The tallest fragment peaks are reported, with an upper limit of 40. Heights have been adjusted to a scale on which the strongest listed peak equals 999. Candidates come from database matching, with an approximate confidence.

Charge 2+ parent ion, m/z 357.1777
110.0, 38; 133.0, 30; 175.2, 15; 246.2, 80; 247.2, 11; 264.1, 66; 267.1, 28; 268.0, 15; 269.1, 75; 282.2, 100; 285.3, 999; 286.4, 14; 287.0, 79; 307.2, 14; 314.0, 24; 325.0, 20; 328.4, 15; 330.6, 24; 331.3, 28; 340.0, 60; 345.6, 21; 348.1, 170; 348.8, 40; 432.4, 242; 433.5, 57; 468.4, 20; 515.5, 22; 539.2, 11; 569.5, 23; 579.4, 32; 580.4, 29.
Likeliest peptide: SSATYGK
Confidence: fairly confident
Modifications: none
Formula: C30H48N8O12
Calculated monoisotopic mass: 712.3392 Da
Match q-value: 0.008
Stretches of unproven order: S1-A3, T4-K7
What each peak is: 246.2 (b3 +SSA), 348.1 (parent-H2O(2+))

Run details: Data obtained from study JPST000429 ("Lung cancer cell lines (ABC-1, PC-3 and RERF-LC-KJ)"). Sample species: Homo sapiens. Experimental condition: strain: PC-3; material: cells; health: lung adenocarcinoma. For digestion, trypsin was used. Setup: LTQ Orbitrap, CID. MS2 resolution: low (0.5 m/z tolerance).